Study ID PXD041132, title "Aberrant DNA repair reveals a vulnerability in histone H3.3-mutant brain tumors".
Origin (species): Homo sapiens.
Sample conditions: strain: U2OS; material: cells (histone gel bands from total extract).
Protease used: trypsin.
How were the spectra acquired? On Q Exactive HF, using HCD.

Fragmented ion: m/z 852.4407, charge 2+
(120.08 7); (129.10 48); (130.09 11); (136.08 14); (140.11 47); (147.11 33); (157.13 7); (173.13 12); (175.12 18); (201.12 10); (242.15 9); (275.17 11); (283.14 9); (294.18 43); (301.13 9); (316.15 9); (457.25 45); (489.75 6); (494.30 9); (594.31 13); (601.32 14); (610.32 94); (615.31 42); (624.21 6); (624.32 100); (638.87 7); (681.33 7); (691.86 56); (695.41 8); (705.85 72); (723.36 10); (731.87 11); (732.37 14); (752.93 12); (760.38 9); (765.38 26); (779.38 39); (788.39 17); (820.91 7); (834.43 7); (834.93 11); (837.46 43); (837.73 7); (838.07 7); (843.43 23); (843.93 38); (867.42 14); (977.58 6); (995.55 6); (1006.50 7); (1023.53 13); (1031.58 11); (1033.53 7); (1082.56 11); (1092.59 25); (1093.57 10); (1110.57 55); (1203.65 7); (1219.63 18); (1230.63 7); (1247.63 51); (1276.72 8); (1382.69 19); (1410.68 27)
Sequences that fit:
- K(+56.03)GPQVRDWSHYFK	85%
- something unlisted	15%
Mods: propionylation on K1
Elemental formula: C80H114N22O20
Calculated mass: 1702.8580 Da
Mass error: +5.2 ppm
Intensity explained: 64%
Bond coverage: 8 of 12
Source protein: Keratin, type I cytoskeletal 18 (KRT18, P05783)
Precursor neutral mass: 1702.867 Da
Assigned peaks: 120.08 -> Imm-F, 129.10 -> y1-H2O, 130.09 -> y1-NH3, 136.08 -> Imm-Y, 147.11 -> y1, 157.13 -> a1, 242.15 -> b2, 283.14 -> int(GPQ), 294.18 -> y2, 301.13 -> int(HY), 457.25 -> y3, 594.31 -> y4, 615.31 -> b10-H2O++, 624.32 -> b10++, 681.33 -> y5, 705.85 -> b11++, 723.36 -> y11-NH3++, 731.87 -> y11++, 732.37 -> y11++ M+1, 760.38 -> y12++, 779.38 -> b12++, 837.46 -> b7, 843.43 -> precursor-H2O++, 843.93 -> precursor-NH3++, 867.42 -> y6, 995.55 -> a8, 1006.50 -> b8-NH3, 1023.53 -> b8, 1110.57 -> b9, 1219.63 -> a10, 1247.63 -> b10, 1382.69 -> a11, 1410.68 -> b11